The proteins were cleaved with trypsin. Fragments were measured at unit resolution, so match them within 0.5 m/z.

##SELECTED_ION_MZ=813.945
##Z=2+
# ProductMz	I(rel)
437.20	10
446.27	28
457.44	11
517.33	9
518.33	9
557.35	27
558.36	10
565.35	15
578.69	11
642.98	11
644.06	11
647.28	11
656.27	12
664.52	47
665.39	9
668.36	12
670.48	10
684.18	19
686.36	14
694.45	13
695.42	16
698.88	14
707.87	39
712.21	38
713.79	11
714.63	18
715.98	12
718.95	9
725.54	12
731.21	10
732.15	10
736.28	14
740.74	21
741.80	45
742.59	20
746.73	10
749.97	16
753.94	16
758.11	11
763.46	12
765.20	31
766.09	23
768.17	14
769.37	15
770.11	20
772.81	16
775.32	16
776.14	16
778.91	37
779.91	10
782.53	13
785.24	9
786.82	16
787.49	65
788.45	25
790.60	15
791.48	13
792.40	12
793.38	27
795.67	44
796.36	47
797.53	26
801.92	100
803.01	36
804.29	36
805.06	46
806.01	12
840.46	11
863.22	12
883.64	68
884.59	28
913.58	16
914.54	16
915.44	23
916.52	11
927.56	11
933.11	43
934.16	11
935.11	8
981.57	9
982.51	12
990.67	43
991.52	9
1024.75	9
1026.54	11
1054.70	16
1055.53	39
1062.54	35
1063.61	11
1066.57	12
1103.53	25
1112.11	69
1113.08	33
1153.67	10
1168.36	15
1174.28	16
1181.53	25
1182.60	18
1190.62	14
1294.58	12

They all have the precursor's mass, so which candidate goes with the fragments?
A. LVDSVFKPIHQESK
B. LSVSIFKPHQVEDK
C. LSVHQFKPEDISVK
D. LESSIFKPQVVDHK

Answer C: LSVHQFKPEDISVK. How many b and y ions match? 4 for A, 6 for B, 15 for C and 4 for D.

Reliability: near certain, 99%
Interpreted peaks:
787.49  y(7)
664.52  y(11)^2
805.06  precursor-H2O^2
712.21  b(6)
1062.54  y(9)
446.27  y(4)
788.45  y(7) M+1
1181.53  b(10)
915.44  y(8)
1182.60  b(10) M+1
695.42  b(6)-NH3
565.35  b(5)
1190.62  y(10)
694.45  b(6)-H2O
1066.57  b(9)
1294.58  b(11)
840.46  b(7)
1063.61  y(9) M+1
916.52  y(8) M+1
437.20  b(4)